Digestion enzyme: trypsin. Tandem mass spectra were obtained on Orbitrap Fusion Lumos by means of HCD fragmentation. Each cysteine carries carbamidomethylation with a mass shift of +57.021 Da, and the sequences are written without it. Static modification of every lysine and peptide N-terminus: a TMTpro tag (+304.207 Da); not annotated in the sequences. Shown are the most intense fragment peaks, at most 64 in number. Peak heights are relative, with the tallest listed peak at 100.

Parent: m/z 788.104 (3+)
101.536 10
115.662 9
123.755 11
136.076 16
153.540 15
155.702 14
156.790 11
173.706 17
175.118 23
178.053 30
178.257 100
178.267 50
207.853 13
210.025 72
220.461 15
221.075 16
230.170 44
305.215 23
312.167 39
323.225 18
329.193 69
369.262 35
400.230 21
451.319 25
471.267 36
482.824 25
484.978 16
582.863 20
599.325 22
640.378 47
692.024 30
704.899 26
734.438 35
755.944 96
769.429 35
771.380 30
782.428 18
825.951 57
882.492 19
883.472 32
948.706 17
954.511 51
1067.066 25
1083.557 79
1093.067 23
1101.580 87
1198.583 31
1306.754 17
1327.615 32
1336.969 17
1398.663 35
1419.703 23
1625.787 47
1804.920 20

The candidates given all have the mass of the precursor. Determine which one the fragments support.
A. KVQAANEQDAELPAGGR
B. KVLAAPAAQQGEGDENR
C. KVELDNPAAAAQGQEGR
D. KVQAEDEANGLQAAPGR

Option D.

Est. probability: 99%
Assignments:
* 175.118 = y1
* 305.215 = whole tag
* 312.167 = y3-NH3
* 329.193 = y3
* 369.262 = b1++
* 400.230 = y4
* 471.267 = y5
* 482.824 = b3++
* 582.863 = b5++
* 599.325 = y6
* 640.378 = b6++
* 704.899 = b7++
* 769.429 = y8
* 782.428 = p-NH3+++
* 825.951 = b10++
* 882.492 = b11++
* 883.472 = y9
* 954.511 = y10
* 1083.557 = y11
* 1198.583 = y12
* 1327.615 = y13
* 1398.663 = y14
* 1625.787 = y16